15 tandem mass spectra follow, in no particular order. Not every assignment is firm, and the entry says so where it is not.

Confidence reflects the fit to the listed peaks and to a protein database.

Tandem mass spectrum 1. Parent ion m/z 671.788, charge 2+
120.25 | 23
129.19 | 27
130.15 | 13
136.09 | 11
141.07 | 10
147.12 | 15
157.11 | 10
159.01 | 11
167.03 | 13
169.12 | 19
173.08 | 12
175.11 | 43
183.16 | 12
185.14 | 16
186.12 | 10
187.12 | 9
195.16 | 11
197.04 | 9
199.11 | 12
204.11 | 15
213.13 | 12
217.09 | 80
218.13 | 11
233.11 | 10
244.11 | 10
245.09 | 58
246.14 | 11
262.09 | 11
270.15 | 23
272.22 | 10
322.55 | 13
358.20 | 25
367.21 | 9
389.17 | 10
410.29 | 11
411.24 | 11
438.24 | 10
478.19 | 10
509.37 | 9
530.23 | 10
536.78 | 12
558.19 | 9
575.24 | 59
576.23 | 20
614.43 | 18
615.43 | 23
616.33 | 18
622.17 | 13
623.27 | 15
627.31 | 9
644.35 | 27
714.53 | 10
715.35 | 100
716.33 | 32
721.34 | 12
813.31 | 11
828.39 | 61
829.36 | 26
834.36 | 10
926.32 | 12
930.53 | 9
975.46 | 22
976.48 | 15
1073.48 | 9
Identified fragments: 120.25 = F immonium, 157.11 = y1-H2O+, 173.08 = b2+, 175.11 = y1+, 270.15 = b3+, 272.22 = y2-H2O+, 389.17 = a4+, 478.19 = y4+, 530.23 = b5+, 558.19 = y5-NH3+, 575.24 = y5+, 576.23 = y5+ 13C, 644.35 = y6-H3PO4+, 715.35 = y7-H3PO4+, 716.33 = y7-H3PO4+ 13C, 813.31 = y7+, 828.39 = y8-H3PO4+, 829.36 = y8-H3PO4+ 13C, 926.32 = y8+, 975.46 = y9-H3PO4+, 976.48 = y9-H3PO4+ 13C, 1073.48 = y9+
Proposed sequence: GDPFLAS[Phospho]PTSDR
Assignment confidence: 99%

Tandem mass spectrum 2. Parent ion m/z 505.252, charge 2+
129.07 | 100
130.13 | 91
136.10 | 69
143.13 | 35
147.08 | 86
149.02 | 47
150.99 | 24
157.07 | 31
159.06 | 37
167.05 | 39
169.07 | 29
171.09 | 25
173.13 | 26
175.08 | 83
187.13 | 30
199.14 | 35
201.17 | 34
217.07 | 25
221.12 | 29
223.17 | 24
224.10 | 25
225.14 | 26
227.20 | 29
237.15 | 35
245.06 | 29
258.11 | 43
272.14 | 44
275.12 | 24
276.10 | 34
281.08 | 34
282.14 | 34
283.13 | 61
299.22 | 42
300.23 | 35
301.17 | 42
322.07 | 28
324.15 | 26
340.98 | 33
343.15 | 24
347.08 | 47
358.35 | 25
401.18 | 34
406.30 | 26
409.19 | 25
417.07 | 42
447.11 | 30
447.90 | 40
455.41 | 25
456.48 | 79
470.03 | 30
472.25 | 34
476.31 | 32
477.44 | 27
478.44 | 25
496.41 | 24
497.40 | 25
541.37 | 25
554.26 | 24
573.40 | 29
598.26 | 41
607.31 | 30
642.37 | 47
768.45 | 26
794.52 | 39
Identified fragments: 129.07 = y1-H2O+, 147.08 = y1+, 283.13 = b5-H3PO4++, 347.08 = y3+, 409.19 = a3+, 456.48 = p-H3PO4++, 476.31 = y4+, 496.41 = p-H2O++, 573.40 = y5+, 642.37 = y6-H3PO4+
Proposed sequence: [Acetyl]-VKS[Phospho]PETVK
Assignment confidence: 90%

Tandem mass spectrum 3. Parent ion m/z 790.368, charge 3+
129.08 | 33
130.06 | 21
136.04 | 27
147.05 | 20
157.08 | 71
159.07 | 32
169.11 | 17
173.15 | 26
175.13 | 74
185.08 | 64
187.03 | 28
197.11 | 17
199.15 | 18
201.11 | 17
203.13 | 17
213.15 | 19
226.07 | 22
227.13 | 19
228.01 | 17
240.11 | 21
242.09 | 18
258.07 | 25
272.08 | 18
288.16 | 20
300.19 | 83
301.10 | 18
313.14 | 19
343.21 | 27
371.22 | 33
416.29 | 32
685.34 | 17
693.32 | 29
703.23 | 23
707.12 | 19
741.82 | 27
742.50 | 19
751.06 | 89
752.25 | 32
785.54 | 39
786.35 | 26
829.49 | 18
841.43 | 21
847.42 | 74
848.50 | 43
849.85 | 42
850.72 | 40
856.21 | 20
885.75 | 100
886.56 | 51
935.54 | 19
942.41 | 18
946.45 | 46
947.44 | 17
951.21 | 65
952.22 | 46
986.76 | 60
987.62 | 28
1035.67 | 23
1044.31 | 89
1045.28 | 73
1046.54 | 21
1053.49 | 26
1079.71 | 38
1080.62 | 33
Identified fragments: 157.08 = y1-H2O+ or a2+, 175.13 = y1+, 185.08 = b2+, 272.08 = a3+, 300.19 = b3+, 371.22 = b4+, 416.29 = y3+, 685.34 = y6-H2O+, 693.32 = y13-H2O++, 703.23 = y6+ or b13-H2O++, 741.82 = b15-H3PO4++ or y14-H2O++, 751.06 = y14++, 829.49 = y8-H2O+, 847.42 = y8+, 848.50 = y8+ 13C, 946.45 = y9+, 947.44 = y9+ 13C, 951.21 = y18-H3PO4++, 1035.67 = y19++, 1053.49 = b10+, 1079.71 = y21-H3PO4++
Proposed sequence: LADAMAES[Phospho]PSRDVVGSGTELQR
Assignment confidence: 65%
Close rivals: LADAMAESPS[Phospho]RDVVGSGTELQR (prob. 30%)
These differ only in where the modification sits.

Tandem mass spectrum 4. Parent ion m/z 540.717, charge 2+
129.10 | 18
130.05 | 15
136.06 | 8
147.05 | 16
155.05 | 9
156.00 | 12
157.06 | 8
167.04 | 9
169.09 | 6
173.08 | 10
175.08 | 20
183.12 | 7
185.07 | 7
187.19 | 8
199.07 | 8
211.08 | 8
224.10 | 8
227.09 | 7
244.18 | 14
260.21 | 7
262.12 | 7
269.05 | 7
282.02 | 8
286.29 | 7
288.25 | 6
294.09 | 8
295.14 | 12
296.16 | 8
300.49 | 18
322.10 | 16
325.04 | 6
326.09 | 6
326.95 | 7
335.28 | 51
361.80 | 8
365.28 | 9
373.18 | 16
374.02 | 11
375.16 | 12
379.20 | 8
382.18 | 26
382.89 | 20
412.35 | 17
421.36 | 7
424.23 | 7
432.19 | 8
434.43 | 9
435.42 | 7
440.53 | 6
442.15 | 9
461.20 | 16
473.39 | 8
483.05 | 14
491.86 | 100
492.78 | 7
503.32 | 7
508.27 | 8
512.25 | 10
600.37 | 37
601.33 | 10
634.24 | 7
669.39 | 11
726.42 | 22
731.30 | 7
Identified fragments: 175.08 = y1+, 244.18 = y2-H3PO4+, 325.04 = y2-NH3+, 491.86 = p-H3PO4++, 512.25 = y8++, 600.37 = y5-H3PO4+, 601.33 = y5-H3PO4+ 13C
Proposed sequence: GTGS[Phospho]LSRS[Phospho]R
Assignment confidence: 35%
Close rivals: GT[Phospho]GSLSRS[Phospho]R (prob. 25%); GTGS[Phospho]LS[Phospho]RSR (prob. 20%); GT[Phospho]GSLS[Phospho]RSR (prob. 15%)
These differ only in where the modification sits.

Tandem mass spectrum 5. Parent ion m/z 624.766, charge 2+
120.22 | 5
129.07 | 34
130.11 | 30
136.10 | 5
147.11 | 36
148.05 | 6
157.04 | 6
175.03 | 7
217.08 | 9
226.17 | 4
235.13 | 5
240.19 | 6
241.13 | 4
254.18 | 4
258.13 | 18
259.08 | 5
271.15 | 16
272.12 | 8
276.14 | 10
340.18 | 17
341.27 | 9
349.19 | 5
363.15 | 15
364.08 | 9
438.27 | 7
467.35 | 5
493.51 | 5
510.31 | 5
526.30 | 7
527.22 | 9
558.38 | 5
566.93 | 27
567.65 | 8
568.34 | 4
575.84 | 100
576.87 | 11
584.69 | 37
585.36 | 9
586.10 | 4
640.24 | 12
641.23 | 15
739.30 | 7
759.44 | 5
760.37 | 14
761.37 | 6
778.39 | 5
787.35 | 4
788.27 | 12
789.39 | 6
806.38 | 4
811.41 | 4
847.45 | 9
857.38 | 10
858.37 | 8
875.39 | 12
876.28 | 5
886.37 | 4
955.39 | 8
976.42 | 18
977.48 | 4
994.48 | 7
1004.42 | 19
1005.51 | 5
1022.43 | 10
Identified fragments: 129.07 = a1+, 157.04 = y1-H2O+, 175.03 = y1+, 240.19 = b2-H2O+, 258.13 = b2+, 276.14 = y2+, 363.15 = y3+, 438.27 = b9-H3PO4++, 575.84 = p-H3PO4++, 787.35 = a7+, 788.27 = b8-H3PO4+, 806.38 = y8-H3PO4+, 875.39 = b9-H3PO4+, 876.28 = b9-H3PO4+ 13C, 955.39 = b9-H2O+, 976.42 = b10-H3PO4+, 977.48 = b10-H3PO4+ 13C, 994.48 = y10-H3PO4+
Proposed sequence: RTSDS[Phospho]TSASTR
Assignment confidence: 40%
Close rivals: RTSDSTS[Phospho]ASTR (prob. 20%); RTSDST[Phospho]SASTR (prob. 20%); RTS[Phospho]DSTSASTR (prob. 10%)
These differ only in where the modification sits.

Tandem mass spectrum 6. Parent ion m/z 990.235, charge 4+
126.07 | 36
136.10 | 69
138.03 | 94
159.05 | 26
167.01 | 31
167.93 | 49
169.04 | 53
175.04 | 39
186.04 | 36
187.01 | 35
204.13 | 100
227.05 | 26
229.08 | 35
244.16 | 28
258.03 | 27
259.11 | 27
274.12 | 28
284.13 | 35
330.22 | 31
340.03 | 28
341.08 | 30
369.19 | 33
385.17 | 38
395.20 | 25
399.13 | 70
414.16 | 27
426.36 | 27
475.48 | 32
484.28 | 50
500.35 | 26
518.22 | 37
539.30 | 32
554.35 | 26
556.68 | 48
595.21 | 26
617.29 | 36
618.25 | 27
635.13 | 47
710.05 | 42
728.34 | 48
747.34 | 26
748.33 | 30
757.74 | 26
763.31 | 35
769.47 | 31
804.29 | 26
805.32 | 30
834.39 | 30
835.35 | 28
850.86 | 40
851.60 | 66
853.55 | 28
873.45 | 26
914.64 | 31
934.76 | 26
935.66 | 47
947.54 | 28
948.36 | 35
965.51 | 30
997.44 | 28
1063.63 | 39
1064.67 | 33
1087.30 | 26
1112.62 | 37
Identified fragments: none
Proposed sequence: not identified

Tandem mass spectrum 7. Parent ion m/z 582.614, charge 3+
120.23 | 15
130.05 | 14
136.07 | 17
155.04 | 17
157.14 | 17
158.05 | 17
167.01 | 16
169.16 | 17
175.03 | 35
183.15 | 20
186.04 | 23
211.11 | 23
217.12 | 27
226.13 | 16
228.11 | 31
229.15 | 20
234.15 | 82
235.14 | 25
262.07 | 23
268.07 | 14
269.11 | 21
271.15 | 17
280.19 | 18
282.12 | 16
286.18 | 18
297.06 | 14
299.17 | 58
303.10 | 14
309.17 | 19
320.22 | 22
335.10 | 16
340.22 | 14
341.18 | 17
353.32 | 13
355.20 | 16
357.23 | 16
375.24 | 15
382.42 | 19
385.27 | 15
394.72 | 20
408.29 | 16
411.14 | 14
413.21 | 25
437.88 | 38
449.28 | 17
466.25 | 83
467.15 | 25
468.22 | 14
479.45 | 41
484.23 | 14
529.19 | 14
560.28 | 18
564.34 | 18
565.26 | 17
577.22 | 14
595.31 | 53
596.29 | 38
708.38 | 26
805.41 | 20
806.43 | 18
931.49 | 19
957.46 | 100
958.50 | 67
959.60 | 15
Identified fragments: 136.07 = Y immonium, 157.14 = y1-H2O+, 158.05 = y1-NH3+, 175.03 = y1+, 234.15 = a2+, 262.07 = b2+, 286.18 = y2-NH3+, 303.10 = y2+, 357.23 = b3-H2O+, 375.24 = b3+, 437.88 = y7-H3PO4++, 466.25 = y3+, 467.15 = y3+ 13C, 560.28 = b5+, 595.31 = y4+, 708.38 = y5+, 805.41 = y6+
Proposed sequence: NFLNALTS[Phospho]PIEYQR
Assignment confidence: 95%
Close rivals: NFLNALT[Phospho]SPIEYQR (prob. 5%)
These differ only in where the modification sits.

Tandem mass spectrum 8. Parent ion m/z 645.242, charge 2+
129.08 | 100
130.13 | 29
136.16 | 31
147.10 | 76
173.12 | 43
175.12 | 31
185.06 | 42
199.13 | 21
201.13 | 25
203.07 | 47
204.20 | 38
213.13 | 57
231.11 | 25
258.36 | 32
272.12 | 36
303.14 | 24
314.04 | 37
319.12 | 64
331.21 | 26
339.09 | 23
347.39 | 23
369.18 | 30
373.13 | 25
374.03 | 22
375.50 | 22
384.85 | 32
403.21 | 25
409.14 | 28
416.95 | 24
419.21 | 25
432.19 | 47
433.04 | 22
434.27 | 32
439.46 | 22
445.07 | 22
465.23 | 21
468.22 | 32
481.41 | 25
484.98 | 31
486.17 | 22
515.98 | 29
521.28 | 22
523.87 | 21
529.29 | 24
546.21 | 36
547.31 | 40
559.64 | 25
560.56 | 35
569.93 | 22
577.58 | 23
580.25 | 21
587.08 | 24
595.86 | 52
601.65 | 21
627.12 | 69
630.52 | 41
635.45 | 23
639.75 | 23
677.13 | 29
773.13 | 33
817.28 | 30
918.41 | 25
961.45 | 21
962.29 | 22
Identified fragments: 129.08 = y1-H2O+, 147.10 = y1+, 203.07 = a2+, 213.13 = b2-H2O+, 231.11 = b2+, 314.04 = b3-H3PO4+, 319.12 = y3+, 432.19 = y4+, 529.29 = y5-H2O+, 547.31 = y5+, 595.86 = p-H3PO4++, 961.45 = y9-H3PO4+
Proposed sequence: TET[Phospho]SEDDLGDK
Assignment confidence: 60%
Close rivals: TETS[Phospho]EDDLGDK (prob. 35%)
These differ only in where the modification sits.

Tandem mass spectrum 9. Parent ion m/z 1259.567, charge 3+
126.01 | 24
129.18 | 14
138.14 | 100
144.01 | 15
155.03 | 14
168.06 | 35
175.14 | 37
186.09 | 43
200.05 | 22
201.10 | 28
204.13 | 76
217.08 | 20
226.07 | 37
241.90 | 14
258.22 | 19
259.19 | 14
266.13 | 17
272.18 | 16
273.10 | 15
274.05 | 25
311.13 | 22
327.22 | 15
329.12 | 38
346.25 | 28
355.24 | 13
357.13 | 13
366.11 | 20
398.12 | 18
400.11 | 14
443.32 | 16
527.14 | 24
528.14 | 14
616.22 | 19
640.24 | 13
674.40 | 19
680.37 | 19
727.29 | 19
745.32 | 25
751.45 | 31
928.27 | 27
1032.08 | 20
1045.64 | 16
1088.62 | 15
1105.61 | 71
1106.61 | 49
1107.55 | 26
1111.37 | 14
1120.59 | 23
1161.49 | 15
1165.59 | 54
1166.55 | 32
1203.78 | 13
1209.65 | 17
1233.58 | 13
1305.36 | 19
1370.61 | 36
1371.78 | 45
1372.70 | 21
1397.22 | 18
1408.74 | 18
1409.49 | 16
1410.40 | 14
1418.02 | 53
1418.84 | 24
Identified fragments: none
Proposed sequence: no peptide assigned

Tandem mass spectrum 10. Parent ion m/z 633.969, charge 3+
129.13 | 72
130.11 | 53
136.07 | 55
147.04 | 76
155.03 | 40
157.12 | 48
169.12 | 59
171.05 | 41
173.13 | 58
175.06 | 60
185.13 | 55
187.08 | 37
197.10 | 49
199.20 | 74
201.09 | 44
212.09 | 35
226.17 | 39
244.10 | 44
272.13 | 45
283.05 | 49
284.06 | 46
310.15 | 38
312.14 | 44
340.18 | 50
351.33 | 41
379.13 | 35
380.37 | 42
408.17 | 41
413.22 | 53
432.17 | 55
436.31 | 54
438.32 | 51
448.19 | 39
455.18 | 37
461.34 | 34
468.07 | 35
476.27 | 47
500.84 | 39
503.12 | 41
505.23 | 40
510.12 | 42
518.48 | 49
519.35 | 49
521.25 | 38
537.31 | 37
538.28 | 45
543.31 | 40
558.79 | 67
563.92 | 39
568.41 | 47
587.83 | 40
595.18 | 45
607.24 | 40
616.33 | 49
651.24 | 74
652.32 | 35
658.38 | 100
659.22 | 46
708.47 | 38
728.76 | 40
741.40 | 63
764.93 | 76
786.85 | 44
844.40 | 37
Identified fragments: 147.04 = y1+, 173.13 = b2+, 432.17 = y3+ or b9++, 455.18 = b5+, 519.35 = y8++, 616.33 = y10++, 658.38 = y5+, 659.22 = y5+ 13C
Proposed sequence: DGPNALTPPPTT[Phospho]PEWVK
Assignment confidence: 90%
Close rivals: DGPNALTPPPT[Phospho]TPEWVK (prob. 10%)
These differ only in where the modification sits.

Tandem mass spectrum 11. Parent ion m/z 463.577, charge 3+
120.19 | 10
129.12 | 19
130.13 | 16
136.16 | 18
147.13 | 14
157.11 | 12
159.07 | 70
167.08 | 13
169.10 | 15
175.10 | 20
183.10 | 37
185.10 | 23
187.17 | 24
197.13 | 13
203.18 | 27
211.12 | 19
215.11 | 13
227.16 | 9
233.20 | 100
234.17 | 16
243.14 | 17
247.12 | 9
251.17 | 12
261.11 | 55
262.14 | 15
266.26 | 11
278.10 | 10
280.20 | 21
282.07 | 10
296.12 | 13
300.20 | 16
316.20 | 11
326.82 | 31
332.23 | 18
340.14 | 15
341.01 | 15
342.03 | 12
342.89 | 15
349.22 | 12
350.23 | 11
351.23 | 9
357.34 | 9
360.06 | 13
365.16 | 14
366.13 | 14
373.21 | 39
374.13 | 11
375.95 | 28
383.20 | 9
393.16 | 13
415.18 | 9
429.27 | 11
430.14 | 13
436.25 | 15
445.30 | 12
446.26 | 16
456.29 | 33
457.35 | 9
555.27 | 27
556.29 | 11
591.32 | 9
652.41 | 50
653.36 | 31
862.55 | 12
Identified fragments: 157.11 = y1-H2O+, 159.07 = a2+, 169.10 = b2-H2O+, 175.10 = y1+, 187.17 = b2+ or y3++, 300.20 = b3+, 326.82 = y6-H3PO4++, 373.21 = y3+, 374.13 = y3+ 13C, 375.95 = y6++, 429.27 = b4+, 456.29 = y4-H3PO4+, 457.35 = y4-H3PO4+ 13C, 555.27 = y5-H3PO4+, 556.29 = y5-H3PO4+ 13C, 652.41 = y6-H3PO4+, 862.55 = y8-H3PO4+
Proposed sequence: SVIEPLPVT[Phospho]PTR
Assignment confidence: 98%

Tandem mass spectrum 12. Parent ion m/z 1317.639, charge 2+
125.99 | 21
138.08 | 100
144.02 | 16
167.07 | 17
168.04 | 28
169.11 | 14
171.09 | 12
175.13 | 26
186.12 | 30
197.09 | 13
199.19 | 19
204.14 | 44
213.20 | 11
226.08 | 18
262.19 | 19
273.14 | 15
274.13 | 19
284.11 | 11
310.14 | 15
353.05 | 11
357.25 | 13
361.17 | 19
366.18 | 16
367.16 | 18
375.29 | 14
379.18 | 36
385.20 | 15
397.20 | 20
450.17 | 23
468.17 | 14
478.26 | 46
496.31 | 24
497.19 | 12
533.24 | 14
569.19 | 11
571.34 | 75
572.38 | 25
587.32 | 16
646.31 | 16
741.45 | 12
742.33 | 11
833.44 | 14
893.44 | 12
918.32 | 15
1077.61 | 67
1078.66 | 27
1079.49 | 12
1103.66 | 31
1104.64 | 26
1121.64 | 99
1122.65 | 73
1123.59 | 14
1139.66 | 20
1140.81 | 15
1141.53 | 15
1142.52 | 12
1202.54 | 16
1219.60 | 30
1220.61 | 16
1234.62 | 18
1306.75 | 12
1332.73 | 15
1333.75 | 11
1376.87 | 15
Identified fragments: none
Proposed sequence: unknown

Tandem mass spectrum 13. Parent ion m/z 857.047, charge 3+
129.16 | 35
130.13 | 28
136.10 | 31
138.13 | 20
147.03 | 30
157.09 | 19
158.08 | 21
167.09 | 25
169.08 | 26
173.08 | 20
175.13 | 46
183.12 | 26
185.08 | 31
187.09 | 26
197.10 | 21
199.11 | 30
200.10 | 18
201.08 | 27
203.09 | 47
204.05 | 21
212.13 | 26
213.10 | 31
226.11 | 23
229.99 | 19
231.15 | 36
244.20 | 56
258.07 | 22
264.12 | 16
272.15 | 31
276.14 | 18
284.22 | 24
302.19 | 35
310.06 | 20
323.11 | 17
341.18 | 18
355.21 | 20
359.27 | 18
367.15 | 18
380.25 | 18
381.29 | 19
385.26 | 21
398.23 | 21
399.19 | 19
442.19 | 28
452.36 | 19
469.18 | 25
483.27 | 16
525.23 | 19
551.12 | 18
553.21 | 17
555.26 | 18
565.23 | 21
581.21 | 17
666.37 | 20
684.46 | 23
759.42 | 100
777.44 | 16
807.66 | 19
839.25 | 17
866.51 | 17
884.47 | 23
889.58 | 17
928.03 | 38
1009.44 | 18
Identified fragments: none
Proposed sequence: no confident match

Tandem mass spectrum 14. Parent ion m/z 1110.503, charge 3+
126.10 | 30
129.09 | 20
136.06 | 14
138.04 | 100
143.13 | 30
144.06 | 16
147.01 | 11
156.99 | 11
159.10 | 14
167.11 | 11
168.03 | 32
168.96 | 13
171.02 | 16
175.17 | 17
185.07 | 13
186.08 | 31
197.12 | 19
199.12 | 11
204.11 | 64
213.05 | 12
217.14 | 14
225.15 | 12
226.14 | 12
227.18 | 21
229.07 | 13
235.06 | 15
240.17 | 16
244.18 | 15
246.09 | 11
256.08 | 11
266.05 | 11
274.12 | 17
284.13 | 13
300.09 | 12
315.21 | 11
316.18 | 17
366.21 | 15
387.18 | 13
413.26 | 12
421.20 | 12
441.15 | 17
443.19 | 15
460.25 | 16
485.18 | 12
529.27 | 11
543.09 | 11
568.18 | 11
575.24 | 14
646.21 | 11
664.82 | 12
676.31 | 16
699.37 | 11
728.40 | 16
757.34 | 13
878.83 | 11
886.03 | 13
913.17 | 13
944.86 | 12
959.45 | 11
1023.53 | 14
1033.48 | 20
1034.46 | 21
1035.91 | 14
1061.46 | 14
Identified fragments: none
Proposed sequence: unknown

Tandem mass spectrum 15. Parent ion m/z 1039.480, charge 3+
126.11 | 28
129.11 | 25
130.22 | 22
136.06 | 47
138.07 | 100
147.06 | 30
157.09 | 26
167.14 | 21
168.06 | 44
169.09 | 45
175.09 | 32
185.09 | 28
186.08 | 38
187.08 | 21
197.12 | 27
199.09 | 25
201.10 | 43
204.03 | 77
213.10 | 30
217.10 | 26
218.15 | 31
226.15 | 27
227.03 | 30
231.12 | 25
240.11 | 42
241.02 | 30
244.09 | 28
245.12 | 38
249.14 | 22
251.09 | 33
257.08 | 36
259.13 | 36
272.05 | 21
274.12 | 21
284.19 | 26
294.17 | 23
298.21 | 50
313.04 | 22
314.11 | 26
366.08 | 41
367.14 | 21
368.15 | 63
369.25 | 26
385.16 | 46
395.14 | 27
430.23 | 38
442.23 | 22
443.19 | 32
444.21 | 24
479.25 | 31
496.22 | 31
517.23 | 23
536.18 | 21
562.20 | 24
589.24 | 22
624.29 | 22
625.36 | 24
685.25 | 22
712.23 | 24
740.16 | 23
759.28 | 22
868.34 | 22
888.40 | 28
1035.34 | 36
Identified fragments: none
Proposed sequence: none found

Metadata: The sample was taken from Mus musculus. The instrument was Orbitrap Fusion Lumos. MS2 resolution: low (0.5 m/z tolerance).